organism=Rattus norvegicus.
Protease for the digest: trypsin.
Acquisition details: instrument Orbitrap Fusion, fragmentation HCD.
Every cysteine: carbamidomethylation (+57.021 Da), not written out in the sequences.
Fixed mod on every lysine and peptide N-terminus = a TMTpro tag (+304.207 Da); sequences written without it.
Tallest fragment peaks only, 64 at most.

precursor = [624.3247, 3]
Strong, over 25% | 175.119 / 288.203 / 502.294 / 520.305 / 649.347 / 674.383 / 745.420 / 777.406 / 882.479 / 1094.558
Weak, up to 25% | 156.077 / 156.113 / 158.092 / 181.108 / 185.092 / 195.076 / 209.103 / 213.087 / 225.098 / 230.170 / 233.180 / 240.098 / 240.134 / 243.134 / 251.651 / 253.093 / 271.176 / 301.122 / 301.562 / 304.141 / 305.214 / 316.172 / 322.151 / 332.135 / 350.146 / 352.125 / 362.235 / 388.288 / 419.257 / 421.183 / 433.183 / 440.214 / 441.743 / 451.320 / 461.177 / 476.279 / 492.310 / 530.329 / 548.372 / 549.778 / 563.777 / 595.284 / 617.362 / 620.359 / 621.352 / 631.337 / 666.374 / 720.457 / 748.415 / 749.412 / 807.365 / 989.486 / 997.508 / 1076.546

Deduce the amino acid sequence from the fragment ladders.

For the precursor at m/z 624.3247 in charge state 3+, the neutral mass is 1869.952 Da.

y ladder (C-terminus first), start = water + proton (19.018):
y1 175.119: +156.101 = R
y2 288.203: +113.084 = L/I
y4 530.329: +242.126 = a gap that fits E + L/I (order open)
y5 617.362: +87.033 = S
y6 674.383: +57.021 = G
y7 745.420: +71.037 = A
y8 882.479: +137.059 = H
y9 997.508: +115.029 = D
y10 1094.558: +97.050 = P
What remains between the final y ion and the whole peptide (MH+)? 776.40 = an open gap

In the b series, reading runs from the N-terminus and begins at a proton (1.007):
b1 362.235: +361.228 = G with the terminal +304.21
b2 419.257: +57.022 = G
b3 520.305: +101.048 = T
b4 649.347: +129.042 = E
b5 777.406: +128.059 = Q
b7 989.486: +212.080 = a gap that fits D + P (order open)

Together the steps give GGTEQPDHAGS[242.126]LR, with each open stretch written as its mass. Mass does not tell L from I, so L stands for either.

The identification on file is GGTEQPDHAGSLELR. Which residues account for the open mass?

242.126 = LE (calculated 242.127)
Total: 1869.951 Da calculated, 1869.952 Da from the precursor.

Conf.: very strong
Peak annotations:
m/z 158.092: y1-NH3
m/z 175.119: y1
m/z 181.108: int HA-CO
m/z 185.092: int PD-CO
m/z 209.103: int HA
m/z 213.087: int PD
m/z 225.098: int DH-CO
m/z 243.134: int LE
m/z 253.093: int DH
m/z 271.176: y2-NH3
m/z 288.203: y2
m/z 305.214: intact tag
m/z 350.146: int PDH
m/z 362.235: b1
m/z 419.257: b2
m/z 421.183: int PDHA
m/z 441.743: y8++
m/z 492.310: a3
m/z 502.294: b3-H2O
m/z 520.305: b3
m/z 530.329: y4
m/z 563.777: b8++
m/z 617.362: y5
m/z 621.352: a4
m/z 631.337: b4-H2O
m/z 649.347: b4
m/z 674.383: y6
m/z 745.420: y7
m/z 749.412: a5
m/z 777.406: b5
m/z 882.479: y8
m/z 989.486: b7
m/z 997.508: y9
m/z 1076.546: y10-H2O
m/z 1094.558: y10